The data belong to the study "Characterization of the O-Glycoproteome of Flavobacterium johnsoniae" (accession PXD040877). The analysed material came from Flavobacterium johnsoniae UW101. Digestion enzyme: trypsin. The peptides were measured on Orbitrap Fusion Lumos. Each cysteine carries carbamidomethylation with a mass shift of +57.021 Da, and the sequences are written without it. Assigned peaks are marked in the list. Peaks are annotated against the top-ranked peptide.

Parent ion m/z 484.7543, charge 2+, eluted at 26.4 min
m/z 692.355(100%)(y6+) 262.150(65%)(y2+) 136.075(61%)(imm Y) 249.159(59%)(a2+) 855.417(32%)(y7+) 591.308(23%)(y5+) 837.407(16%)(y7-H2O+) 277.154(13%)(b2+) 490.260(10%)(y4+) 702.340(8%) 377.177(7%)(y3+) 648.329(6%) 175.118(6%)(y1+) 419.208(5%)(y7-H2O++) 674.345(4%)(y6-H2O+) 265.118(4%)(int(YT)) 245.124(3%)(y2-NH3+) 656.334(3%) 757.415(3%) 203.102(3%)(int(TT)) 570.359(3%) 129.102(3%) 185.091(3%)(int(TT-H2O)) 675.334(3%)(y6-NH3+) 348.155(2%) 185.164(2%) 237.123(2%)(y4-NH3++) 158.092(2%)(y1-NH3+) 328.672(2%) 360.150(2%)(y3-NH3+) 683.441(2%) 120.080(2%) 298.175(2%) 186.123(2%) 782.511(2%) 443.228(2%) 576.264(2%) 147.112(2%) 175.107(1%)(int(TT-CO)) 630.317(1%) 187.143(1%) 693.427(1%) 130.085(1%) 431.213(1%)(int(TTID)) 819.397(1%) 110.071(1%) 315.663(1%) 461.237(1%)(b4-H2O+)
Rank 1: IYTTIDSR
Conf.: confident, 99%
Next best: n/a
PTMs: none
Error: -3.5 ppm
Explained intensity: 89%
Cleavages seen: 7 of 7
From protein: Candidate bifunctional family GT51 beta-glycosyltransferase/PBP transpeptidase (Candidate murein polymerase) Glycosyltransferase family 51 (Fjoh_0889, A5FLJ8)
Location: 313-320
Species: Flavobacterium johnsoniae
Neutral mass: 967.494 Da
Order taken from the database: none